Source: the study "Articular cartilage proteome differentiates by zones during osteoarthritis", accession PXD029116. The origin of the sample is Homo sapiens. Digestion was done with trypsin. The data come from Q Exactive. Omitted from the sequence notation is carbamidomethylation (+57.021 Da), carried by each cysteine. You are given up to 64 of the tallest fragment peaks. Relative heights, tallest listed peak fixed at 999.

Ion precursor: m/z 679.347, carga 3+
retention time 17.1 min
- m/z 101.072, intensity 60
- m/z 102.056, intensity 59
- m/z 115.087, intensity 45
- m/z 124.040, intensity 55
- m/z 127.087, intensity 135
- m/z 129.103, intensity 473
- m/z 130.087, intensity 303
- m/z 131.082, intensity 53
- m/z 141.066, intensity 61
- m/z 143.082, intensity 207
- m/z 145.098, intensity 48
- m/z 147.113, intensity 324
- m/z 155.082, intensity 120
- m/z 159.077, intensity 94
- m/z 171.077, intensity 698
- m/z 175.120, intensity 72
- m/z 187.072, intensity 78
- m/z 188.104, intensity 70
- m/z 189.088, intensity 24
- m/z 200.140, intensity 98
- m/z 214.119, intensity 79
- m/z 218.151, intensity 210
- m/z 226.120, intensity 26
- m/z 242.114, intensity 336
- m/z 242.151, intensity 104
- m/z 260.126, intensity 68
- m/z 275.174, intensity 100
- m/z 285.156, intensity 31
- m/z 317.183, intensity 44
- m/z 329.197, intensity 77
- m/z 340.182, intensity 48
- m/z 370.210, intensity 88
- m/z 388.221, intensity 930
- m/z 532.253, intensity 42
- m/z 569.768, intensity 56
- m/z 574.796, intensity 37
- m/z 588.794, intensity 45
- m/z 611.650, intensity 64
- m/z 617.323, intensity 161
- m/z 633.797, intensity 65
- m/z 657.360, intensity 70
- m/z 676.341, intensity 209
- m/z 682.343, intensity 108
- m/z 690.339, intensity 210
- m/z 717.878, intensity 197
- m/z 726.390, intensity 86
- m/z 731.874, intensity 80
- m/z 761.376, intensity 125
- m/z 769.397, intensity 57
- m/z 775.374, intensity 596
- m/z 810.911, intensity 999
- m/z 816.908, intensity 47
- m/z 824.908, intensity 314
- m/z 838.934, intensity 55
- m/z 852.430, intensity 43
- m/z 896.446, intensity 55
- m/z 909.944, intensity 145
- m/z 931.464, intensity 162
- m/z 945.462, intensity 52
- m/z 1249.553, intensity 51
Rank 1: GEP(+15.99)GPRGERGEAGIP(+15.99)GVP(+15.99)GAK
ID confidence: doubtful
Measured neutral mass: 2035.019 Da
Explained peaks: 147.11 y1 | 218.15 y2 | 275.17 y3 | 388.22 y4 | 657.36 y7 | 617.32 y19+++ | 187.07 b2 | 569.77 b11++ | 633.80 b13++ | 690.34 b14++ | 775.37 b16++ | 824.91 b17++ | 909.94 b19++ | 945.46 b20++ | 129.10 y1-H2O | 130.09 y1-NH3 | 200.14 y2-H2O | 370.21 y4-H2O | 1249.55 b13-NH3 | 159.08 a2 | 127.09 internal-GP-CO | 143.08 internal-P(+15.99)G-CO | 155.08 internal-GP | 171.08 internal-P(+15.99)G | 242.11 internal-P(+15.99)GA | 242.15 internal-AGI | 102.06 E immonium